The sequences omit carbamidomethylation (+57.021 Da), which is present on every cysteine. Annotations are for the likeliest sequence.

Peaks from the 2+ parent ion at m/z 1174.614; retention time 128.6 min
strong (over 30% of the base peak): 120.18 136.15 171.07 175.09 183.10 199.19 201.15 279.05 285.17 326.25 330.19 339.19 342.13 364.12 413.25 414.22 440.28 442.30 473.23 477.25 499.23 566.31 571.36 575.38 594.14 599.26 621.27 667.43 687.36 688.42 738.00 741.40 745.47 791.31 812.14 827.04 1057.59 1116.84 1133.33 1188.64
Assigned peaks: {"y5+": 575.38, "y6+": 688.42, "y7+": 745.47, "y11+": 1057.59, "y12+": 1188.64, "b2+": 199.19, "b3+": 330.19, "b4+": 477.25, "b6+": 687.36, "a2+": 171.07}
Peptide: VVMM(+15.99)PLDASSLMGAIAGISELVK
Assignment confidence: strong, 85%
Other possibilities: n/a
Mods: oxidation on M4 | Molecular formula: C102H178N24O32S3 | Theoretical neutral mass: 2347.2201 Da | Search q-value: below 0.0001 | Precursor neutral mass: 2347.213 Da

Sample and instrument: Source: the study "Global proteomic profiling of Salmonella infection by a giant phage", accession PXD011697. Recorded for this sample: organism: Salmonella enterica serovar Typhimurium; material: cells; medium: M9CA medium with glucose. The proteins were cleaved with trypsin. The peptides were measured on Orbitrap Fusion Lumos. Expect fragment mass errors of up to 0.5 m/z.